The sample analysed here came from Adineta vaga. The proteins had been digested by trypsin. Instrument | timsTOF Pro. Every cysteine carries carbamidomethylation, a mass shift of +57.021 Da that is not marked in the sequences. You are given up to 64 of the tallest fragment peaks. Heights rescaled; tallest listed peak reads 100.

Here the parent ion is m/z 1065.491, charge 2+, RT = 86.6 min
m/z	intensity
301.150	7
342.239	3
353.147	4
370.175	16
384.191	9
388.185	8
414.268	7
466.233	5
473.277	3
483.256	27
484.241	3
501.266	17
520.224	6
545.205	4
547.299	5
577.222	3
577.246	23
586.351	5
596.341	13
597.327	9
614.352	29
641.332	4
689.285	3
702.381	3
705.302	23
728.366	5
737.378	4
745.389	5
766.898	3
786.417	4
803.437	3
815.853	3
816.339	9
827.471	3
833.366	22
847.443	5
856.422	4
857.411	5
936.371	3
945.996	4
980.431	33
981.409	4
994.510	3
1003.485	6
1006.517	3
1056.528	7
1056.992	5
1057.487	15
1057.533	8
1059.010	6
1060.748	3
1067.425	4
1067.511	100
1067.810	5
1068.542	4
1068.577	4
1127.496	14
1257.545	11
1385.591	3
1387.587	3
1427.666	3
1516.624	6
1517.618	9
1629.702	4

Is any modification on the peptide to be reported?
No, there is none to report.

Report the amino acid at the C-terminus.
Lysine (K).

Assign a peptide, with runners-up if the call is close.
{"SNVSIIMEEFFQQGDEEK": 0.99}

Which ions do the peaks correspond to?
b3 at 301.150, b4-H2O at 370.175, b4 at 388.185, b5-H2O at 483.256, b5-NH3 at 484.241, b5 at 501.266, y4 at 520.224, y5 at 577.246, a6 at 586.351, b6-H2O at 596.341, b6-NH3 at 597.327, b6 at 614.352, y6 at 705.302, b7-NH3 at 728.366, b7 at 745.389, y7-NH3 at 816.339, y7 at 833.366, b8-H2O at 856.422, b8-NH3 at 857.411, y8 at 980.431, b9 at 1003.485, precursor-NH3 2+ at 1056.992, y9 at 1127.496, y11 at 1385.591, y12 at 1516.624, y12 M+1 at 1517.618, y13 at 1629.702